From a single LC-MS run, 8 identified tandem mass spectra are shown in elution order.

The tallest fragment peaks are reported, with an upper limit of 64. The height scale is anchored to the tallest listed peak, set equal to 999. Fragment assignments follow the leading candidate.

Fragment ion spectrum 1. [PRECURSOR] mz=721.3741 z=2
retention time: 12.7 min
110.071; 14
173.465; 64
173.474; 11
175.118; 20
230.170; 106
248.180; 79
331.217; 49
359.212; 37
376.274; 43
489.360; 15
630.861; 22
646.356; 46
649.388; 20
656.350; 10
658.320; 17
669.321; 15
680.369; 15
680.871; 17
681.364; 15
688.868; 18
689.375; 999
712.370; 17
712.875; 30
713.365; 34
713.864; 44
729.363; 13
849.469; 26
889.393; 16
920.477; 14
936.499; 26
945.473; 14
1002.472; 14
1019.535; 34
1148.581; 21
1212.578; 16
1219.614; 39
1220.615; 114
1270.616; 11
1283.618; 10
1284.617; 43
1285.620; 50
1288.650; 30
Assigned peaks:
230.170 → cleaved tag
331.217 → a1
359.212 → b1
376.274 → y1
489.360 → y2
649.388 → y3
658.320 → b4-CH4SO
689.375 → precursor-CH4SO 2+
712.370 → precursor-H2O 2+
729.363 → b5-CH4SO
849.469 → y5
889.393 → b6-CH4SO
936.499 → y6
1002.472 → b7-CH4SO
1019.535 → y7-CH4SO
Proposed sequence: [TMT6plex]-EM[Oxidation]SEAC[Carbamidomethyl]LK[TMT6plex] (prob. 0.90)

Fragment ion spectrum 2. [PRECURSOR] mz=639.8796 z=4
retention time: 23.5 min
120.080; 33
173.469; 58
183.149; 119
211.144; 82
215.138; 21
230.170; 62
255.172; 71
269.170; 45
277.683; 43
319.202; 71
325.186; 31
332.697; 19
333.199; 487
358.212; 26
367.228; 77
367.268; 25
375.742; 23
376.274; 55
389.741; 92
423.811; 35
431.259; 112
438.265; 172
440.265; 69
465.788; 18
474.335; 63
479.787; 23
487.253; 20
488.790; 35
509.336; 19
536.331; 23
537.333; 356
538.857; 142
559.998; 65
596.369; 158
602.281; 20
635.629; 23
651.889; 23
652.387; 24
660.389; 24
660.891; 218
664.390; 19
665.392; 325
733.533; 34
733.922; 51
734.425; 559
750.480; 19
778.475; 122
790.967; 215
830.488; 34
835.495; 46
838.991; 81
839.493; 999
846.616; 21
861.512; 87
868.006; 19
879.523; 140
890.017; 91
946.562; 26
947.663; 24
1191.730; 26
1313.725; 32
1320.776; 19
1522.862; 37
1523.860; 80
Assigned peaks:
120.080 → imm(F)
183.149 → internal PL-CO
211.144 → internal PL
215.138 → internal LT
230.170 → cleaved tag
269.170 → b3 2+
333.199 → b4 2+
358.212 → internal PLF
367.228 → b1
367.268 → y2 2+
376.274 → y1
389.741 → b5 2+
423.811 → y3 2+
431.259 → b6-H2O 2+
438.265 → b2
440.265 → b6 2+
474.335 → y4 2+
479.787 → b7-H2O 2+
487.253 → internal PLFE
488.790 → b7 2+
509.336 → a3
536.331 → b8-H2O 2+
537.333 → b3
538.857 → y5 2+
559.998 → y10 3+
596.369 → y6 2+
602.281 → internal PLFED
651.889 → y7-H2O 2+
652.387 → y7-H2O 2+ isotope
660.891 → y7 2+
665.392 → b4
733.533 → y2
734.425 → y8 2+
750.480 → a5
778.475 → b5
790.967 → y9 2+
830.488 → y10-H2O 2+
839.493 → y10 2+
846.616 → y3
861.512 → b6-H2O
879.523 → b6
890.017 → y11 2+
946.562 → y12 2+
947.663 → y4
1191.730 → y6
1320.776 → y7
Proposed sequence: [TMT6plex]-HAVQLTPLFEDETIK[TMT6plex]K[TMT6plex] (prob. 0.99)

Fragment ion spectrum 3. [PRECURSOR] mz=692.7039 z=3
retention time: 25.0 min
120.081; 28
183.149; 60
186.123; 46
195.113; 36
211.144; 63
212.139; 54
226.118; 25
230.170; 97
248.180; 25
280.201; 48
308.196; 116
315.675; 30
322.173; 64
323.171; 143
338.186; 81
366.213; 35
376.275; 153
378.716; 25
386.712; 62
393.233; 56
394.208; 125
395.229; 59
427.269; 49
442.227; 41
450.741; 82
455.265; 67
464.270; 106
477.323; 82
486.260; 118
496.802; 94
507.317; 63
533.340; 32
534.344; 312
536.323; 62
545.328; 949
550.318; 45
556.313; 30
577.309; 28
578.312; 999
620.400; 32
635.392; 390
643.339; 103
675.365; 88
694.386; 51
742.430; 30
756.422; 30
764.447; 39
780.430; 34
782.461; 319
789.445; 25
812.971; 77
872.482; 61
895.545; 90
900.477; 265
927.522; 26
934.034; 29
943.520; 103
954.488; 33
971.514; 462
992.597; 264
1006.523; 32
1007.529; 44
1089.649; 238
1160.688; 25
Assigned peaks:
120.081 → imm(F)
230.170 → cleaved tag
322.173 → b3 2+
376.275 → y1
378.716 → b4 2+
507.317 → y2
620.400 → y3
643.339 → b3
756.422 → b4
780.430 → y4
1006.523 → y6
Proposed sequence: [TMT6plex]-EFHIVGASPEC[Carbamidomethyl]LMK[TMT6plex] (prob. 0.90)

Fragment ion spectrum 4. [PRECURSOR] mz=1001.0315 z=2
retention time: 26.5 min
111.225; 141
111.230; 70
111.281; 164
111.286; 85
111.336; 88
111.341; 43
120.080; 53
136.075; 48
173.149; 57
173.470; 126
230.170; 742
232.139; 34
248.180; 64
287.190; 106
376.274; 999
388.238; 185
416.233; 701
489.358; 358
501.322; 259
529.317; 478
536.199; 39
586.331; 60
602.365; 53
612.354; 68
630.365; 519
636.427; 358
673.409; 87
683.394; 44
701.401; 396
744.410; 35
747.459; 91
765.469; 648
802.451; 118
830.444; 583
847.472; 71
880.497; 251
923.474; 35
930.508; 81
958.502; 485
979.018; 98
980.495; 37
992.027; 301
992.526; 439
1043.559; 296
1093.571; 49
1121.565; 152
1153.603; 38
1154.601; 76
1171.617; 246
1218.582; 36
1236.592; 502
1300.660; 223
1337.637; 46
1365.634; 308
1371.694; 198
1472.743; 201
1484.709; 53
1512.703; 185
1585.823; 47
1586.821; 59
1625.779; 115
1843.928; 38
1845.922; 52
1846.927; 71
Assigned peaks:
120.080 → imm(F)
136.075 → imm(Y)
230.170 → cleaved tag
287.190 → b1
376.274 → y1
388.238 → a2
416.233 → b2
489.358 → y2
501.322 → a3
529.317 → b3
536.199 → internal EQYD
602.365 → a4
612.354 → b4-H2O
630.365 → b4
636.427 → y3
673.409 → a5
683.394 → b5-H2O
701.401 → b5
747.459 → y4-H2O
765.469 → y4
802.451 → a6
830.444 → b6
880.497 → y5
930.508 → a7
958.502 → b7
992.027 → precursor-H2O 2+
992.526 → precursor-NH3 2+
1043.559 → y6
1093.571 → a8
1121.565 → b8
1153.603 → y7-H2O
1154.601 → y7-NH3
1171.617 → y7
1218.582 → b9-H2O
1236.592 → b9
1300.660 → y8
1337.637 → a10
1365.634 → b10
1371.694 → y9
1472.743 → y10
1484.709 → a11
1512.703 → b11
1585.823 → y11
1586.821 → y11 isotope
1625.779 → b12
Proposed sequence: [TMT6plex]-GEITAEQYDEFIK[TMT6plex] (prob. 0.99)

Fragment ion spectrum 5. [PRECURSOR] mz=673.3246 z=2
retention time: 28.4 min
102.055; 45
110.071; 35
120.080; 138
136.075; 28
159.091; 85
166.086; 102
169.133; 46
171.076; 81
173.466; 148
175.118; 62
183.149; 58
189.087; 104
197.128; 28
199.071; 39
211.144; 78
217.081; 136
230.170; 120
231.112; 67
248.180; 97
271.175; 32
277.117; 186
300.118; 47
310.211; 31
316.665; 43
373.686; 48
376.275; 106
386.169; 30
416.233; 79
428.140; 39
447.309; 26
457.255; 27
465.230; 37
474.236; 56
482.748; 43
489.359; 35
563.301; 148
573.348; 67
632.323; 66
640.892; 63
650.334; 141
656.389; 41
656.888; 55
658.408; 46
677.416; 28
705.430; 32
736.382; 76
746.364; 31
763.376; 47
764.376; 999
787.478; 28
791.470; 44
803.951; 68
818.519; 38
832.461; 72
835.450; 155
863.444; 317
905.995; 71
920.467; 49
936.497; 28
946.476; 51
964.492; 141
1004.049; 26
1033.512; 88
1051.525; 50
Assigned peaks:
102.055 → imm(E)
120.080 → imm(F)
166.086 → y1
171.076 → internal TS-H2O
189.087 → internal TS
199.071 → internal SE-H2O
217.081 → internal SE
230.170 → cleaved tag
277.117 → y2-H2O
416.233 → b2
563.301 → b3
632.323 → b4-H2O
650.334 → b4
736.382 → a5
746.364 → b5-H2O
764.376 → b5
835.450 → a6
863.444 → b6
936.497 → a7
946.476 → b7-H2O
964.492 → b7
1033.512 → b8-H2O
1051.525 → b8
Proposed sequence: [TMT6plex]-GEFSNVTSEF (prob. 0.99)

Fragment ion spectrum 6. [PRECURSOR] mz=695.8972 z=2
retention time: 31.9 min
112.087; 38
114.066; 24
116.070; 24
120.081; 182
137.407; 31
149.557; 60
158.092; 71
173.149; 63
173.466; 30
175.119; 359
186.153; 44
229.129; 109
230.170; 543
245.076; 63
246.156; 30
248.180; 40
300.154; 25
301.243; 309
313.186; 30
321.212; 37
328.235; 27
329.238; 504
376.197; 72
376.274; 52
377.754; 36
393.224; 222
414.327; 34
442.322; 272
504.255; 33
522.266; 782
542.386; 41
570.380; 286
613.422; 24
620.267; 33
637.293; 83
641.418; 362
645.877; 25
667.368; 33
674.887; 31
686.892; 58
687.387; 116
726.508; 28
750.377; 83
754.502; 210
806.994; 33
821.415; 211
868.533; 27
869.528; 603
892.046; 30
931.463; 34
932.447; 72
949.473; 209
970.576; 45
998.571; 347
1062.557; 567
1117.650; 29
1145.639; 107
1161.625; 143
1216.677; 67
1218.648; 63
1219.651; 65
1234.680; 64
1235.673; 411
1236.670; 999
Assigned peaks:
112.087 → imm(R-NH3)
120.081 → imm(F)
158.092 → y1-NH3
175.119 → y1
229.129 → y2-NH3
230.170 → cleaved tag
245.076 → internal DE
246.156 → y2
300.154 → internal AID
301.243 → a1
313.186 → internal LQA
329.238 → b1
376.197 → y3-NH3
393.224 → y3
414.327 → a2
442.322 → b2
504.255 → y4-H2O
522.266 → y4
542.386 → a3
570.380 → b3
613.422 → a4
620.267 → y5-NH3
637.293 → y5
641.418 → b4
686.892 → precursor-H2O 2+
687.387 → precursor-NH3 2+
726.508 → a5
750.377 → y6
754.502 → b5
821.415 → y7
869.528 → b6
931.463 → y8-H2O
932.447 → y8-NH3
949.473 → y8
970.576 → a7
998.571 → b7
1062.557 → y9
1117.650 → a8
1145.639 → b8
1216.677 → b9
Proposed sequence: [TMT6plex]-VLQAIDEFAR (prob. 0.99)

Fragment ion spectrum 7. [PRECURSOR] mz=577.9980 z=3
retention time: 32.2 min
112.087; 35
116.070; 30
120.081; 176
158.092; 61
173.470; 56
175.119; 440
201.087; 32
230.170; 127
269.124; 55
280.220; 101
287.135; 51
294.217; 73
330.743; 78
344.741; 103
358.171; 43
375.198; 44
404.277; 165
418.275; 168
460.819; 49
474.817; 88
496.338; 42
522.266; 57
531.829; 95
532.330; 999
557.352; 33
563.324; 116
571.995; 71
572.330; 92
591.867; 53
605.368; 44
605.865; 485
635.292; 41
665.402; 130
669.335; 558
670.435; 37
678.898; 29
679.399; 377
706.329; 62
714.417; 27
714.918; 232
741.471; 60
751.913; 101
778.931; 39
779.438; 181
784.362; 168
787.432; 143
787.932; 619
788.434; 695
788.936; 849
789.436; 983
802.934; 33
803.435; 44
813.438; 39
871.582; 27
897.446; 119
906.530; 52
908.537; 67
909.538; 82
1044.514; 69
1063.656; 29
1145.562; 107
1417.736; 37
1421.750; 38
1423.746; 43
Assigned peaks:
112.087 → imm(R-NH3)
120.081 → imm(F)
158.092 → y1-NH3
175.119 → y1
201.087 → internal AE
230.170 → cleaved tag
287.135 → y2-NH3
294.217 → b1 2+
344.741 → b2 2+
358.171 → y3-NH3
375.198 → y3
418.275 → b3 2+
474.817 → b4 2+
522.266 → y4
532.330 → b5 2+
571.995 → precursor-H2O 3+
572.330 → precursor-H2O 3+ isotope
605.865 → b6 2+
669.335 → y5
679.399 → b7 2+
714.918 → b8 2+
779.438 → b9 2+
784.362 → y6
897.446 → y7
1044.514 → y8
1063.656 → b5
1145.562 → y9
Proposed sequence: [TMT6plex]-K[TMT6plex]TFLDFFAER (prob. 0.99)

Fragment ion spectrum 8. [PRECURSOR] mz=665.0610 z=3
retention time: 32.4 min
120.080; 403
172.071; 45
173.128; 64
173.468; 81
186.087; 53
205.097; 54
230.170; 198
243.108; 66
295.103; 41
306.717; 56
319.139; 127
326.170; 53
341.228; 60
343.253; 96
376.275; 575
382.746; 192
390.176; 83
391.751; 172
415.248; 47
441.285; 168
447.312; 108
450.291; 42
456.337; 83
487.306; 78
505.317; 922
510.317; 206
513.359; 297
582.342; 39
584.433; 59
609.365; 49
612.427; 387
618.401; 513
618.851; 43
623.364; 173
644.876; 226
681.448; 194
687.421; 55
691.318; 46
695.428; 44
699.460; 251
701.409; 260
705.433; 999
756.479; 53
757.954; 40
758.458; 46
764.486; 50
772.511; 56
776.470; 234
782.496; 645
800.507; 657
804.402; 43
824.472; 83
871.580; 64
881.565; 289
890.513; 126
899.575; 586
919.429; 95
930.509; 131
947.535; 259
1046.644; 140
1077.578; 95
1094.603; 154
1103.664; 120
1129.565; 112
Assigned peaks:
120.080 → imm(F)
172.071 → internal GN
186.087 → internal NA
205.097 → internal FG
230.170 → cleaved tag
243.108 → internal GNA
319.139 → internal FGN
343.253 → b1
376.275 → y1
390.176 → internal FGNA
456.337 → b2
487.306 → y2-H2O
505.317 → y2
513.359 → b3
584.433 → a4
612.427 → b4
618.401 → y3
681.448 → b5-H2O
687.421 → y4-H2O
699.460 → b5
705.433 → y4
758.458 → y5-H2O
772.511 → a6
776.470 → y5
782.496 → b6-H2O
800.507 → b6
871.580 → a7
881.565 → b7-H2O
890.513 → y6
899.575 → b7
930.509 → y7-NH3
947.535 → y7
1046.644 → b8
1077.578 → y8-NH3
1094.603 → y8
1103.664 → b9
Proposed sequence: [TMT6plex]-ILGVSTVFGNASLEK[TMT6plex] (prob. 0.99)

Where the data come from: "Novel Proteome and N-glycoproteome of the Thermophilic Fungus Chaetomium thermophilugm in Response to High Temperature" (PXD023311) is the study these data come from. Source organism: Thermochaetoides thermophila. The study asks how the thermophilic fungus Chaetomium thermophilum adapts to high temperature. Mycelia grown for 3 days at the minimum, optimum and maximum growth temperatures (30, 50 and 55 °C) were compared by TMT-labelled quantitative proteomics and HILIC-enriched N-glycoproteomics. Mycelium ground in liquid nitrogen, phenol extraction, trypsin digestion, TMT-10plex labelling, high-pH reversed-phase fractionation; HILIC glycopeptide enrichment with PNGase F deglycosylation; nanoLC-MS/MS data-dependent acquisition on Orbitrap. The proteins had been digested by trypsin. Instrument = Q Exactive Plus; fragmentation = HCD.